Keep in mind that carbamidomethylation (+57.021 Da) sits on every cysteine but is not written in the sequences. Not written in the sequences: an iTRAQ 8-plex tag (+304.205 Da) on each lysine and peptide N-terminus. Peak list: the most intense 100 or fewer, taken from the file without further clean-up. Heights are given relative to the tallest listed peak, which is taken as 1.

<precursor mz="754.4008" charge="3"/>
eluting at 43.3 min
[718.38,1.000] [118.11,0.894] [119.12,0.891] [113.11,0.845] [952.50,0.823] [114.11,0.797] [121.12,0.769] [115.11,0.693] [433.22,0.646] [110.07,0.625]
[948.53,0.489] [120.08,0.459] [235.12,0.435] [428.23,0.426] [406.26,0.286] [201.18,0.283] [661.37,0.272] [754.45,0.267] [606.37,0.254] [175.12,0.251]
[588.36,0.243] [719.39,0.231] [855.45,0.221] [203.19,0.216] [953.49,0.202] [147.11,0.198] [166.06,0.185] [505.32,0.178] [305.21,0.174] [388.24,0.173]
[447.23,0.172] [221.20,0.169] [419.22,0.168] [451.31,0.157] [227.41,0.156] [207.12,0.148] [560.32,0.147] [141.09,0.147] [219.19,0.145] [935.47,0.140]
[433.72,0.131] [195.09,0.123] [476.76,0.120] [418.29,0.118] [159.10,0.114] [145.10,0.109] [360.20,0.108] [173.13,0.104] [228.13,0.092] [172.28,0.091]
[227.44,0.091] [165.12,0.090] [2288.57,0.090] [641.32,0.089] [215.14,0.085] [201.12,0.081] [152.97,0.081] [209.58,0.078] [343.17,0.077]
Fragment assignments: 175.12 is y1 +R, 360.20 is y4 +GGA, 447.23 is y5 +S, 560.32 is y6 +L, 661.37 is y7 +T, 718.38 is y8 +G, 855.45 is y9 +H, 428.23 is y9²⁺, 952.50 is y10 +P, 476.76 is y10²⁺, 406.26 is b1 +T, 505.32 is b2 +V, 606.37 is b3 +T, 948.53 is b7, 419.22 is y9-H2O²⁺, 935.47 is y10-NH3, 588.36 is b3-H2O, 173.13 is VT-CO internal, 195.09 is HG internal, 201.12 is VT internal, 207.12 is PH-CO internal, 215.14 is TL internal, 228.13 is LGG internal, 235.12 is PH internal, 110.07 is immonium H, 305.21 is whole tag, 113.11 is reporter, 114.11 is reporter, 115.11 is reporter, 118.11 is reporter, 119.12 is reporter, 121.12 is reporter, 719.39 is y8 M+1
Candidate peptides:
  TVTLGGDVFDPHGTLSGGAR (99%)
PTMs: only the fixed ones; Intensity explained: 73%; Backbone bonds with an ion: 12 of 19; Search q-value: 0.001; Residues whose order the peaks leave open: L4-D7, V8-D10, G17-A19

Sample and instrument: The biological source of the sample is Capra hircus. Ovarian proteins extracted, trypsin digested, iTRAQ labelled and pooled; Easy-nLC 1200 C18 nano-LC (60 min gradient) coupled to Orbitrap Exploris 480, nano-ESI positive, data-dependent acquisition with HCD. Conditions of this sample: strain: Anhui white goat; material: ovary; itraq mix: prepubertal and pubertal ovaries. Protein cleavage by trypsin.